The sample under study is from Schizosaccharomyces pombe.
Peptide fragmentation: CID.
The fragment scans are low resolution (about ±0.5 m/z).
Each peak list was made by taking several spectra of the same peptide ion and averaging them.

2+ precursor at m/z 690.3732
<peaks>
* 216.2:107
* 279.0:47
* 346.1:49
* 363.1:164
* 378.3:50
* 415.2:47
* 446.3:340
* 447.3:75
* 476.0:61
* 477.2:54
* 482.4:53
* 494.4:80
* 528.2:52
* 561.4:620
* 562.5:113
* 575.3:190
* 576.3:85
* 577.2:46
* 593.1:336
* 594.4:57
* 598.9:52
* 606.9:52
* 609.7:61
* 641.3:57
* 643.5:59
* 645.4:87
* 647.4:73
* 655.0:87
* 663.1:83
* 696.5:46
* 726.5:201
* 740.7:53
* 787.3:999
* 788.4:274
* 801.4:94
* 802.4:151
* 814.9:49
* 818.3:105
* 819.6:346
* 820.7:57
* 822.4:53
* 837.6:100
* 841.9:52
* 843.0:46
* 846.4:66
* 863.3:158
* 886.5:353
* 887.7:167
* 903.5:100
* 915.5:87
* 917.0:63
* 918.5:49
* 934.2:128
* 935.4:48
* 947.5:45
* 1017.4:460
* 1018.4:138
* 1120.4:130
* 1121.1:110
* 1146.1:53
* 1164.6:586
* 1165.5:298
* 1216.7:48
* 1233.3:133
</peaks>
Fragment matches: b2 at 216.2; b3-NH3 at 346.1; b3 at 363.1; y3 at 446.3; y3 M+1 at 447.3; b4-H2O at 476.0; y4 at 561.4; y4 M+1 at 562.5; b5-H2O at 575.3; b5-H2O M+1 at 576.3; b5 at 593.1; y6 at 787.3; y6 M+1 at 788.4; b7-H2O at 801.4; b7-NH3 at 802.4; b7 at 819.6; b7 M+1 at 820.7; y7 at 886.5; b8 at 934.2; y8 at 1017.4; y8 M+1 at 1018.4; b9 at 1120.4; y9 at 1164.6; y9 M+1 at 1165.5; b10-NH3 at 1216.7
Sequence: SQFMVLIDWLK
Confidence: 0.99
Modifications: none
Bonds covered: 7 of 10
From protein: Probable NADH-ubiquinone oxidoreductase C947.15c, mitochondrial (SPBC947.15c, O43090)
Organism: Schizosaccharomyces pombe